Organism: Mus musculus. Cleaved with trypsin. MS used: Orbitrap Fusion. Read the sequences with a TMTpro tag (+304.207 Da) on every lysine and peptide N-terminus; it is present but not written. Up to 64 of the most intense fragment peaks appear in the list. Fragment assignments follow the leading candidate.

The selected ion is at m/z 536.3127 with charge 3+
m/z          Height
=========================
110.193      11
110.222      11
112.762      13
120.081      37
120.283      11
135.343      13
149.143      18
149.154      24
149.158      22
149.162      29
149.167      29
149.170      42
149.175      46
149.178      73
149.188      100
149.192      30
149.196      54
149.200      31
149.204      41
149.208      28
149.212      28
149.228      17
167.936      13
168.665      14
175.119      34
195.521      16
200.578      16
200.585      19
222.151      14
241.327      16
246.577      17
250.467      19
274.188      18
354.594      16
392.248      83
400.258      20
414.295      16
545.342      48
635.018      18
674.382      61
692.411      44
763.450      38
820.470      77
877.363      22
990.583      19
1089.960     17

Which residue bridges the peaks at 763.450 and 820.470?
Peak-to-peak difference 57.020; matches glycine (G), residue mass 57.021.

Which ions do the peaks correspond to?
175.119 [y1], 274.188 [y2], 545.342 [y5], 692.411 [y6], 763.450 [y7], 820.470 [y8], 990.583 [y10], 392.248 [b1], 674.382 [b4], 120.081 [Imm-F]

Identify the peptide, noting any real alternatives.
{"SPQGLGAFTAVVR": "99%"}